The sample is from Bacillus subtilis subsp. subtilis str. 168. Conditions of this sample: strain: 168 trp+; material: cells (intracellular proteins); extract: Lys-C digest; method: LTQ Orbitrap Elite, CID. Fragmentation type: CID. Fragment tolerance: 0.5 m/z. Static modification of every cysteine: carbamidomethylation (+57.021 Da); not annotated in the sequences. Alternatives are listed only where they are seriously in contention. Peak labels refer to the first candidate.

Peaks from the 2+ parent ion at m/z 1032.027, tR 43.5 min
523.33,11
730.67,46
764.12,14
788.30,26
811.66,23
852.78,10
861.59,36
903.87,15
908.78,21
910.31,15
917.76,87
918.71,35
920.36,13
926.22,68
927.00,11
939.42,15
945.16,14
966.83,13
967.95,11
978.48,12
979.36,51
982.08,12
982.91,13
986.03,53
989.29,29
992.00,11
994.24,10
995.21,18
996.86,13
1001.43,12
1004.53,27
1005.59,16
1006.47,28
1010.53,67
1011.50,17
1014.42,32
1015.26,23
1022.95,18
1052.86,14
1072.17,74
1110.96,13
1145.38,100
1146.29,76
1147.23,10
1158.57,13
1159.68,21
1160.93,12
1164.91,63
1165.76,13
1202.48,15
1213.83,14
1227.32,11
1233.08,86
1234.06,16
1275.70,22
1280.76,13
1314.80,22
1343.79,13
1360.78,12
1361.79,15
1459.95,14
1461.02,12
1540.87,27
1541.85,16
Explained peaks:
- 523.33: y5
- 939.42: y8
- 1159.68: y10
- 1360.78: y12
- 1459.95: y13
- 730.67: y13(2+)
- 926.22: y16(2+)
- 1280.76: b11
- 1540.87: b13
- 1022.95: parent-H2O(2+)
- 1461.02: y13+i
- 1541.85: b13+i
Candidates:
1. VIFQ[Deamidated]DVNSGYRFLSTSTK (70%)
2. VIFQDVN[Deamidated]SGYRFLSTSTK (20%)
The peaks do not settle the modification site.
Species: Bacillus subtilis; Precursor neutral mass: 2062.039 Da